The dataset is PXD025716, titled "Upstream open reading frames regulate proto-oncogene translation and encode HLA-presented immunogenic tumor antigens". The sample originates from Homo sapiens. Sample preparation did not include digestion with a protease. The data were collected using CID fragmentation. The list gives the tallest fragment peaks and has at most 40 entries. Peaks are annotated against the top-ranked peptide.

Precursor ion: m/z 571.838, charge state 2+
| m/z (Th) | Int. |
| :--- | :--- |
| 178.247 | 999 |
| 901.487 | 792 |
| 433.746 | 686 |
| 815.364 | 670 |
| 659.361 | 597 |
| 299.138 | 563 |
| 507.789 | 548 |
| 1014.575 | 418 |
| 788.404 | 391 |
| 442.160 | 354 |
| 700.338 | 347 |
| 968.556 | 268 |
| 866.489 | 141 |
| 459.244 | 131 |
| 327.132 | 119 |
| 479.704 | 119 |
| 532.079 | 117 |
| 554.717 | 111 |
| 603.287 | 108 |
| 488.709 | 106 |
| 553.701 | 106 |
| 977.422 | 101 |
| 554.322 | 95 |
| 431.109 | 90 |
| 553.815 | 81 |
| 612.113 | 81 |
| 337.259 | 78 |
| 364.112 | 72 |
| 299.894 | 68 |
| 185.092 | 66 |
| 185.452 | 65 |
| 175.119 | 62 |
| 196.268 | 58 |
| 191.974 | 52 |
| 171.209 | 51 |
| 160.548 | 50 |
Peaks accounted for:
901.487	y7
659.361	y5
507.789	y8(2+)
1014.575	y8
788.404	y6
968.556	b8
459.244	y3
554.322	b5-17
337.259	b3-18
175.119	y1
Leading candidate: KLLESIFHR
Est. probability: 99%
Runners-up: none found
PTMs: none
Theoretical neutral mass: 1141.6608 Da
Share of listed intensity explained: 39%
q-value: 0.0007
From protein: Ubiquitin-conjugating enzyme E2 Q1 (UBE2Q1, Q7Z7E8)
Protein's organism: Homo sapiens
Neutral mass: 1141.661 Da
Order not fixed by the main ion series: S5-I6, F7-H8
Probably co-isolated: YYDPHQATF [z=2] - b2 327.132, b3 442.160, y5 603.287, y6 700.338, y7 815.364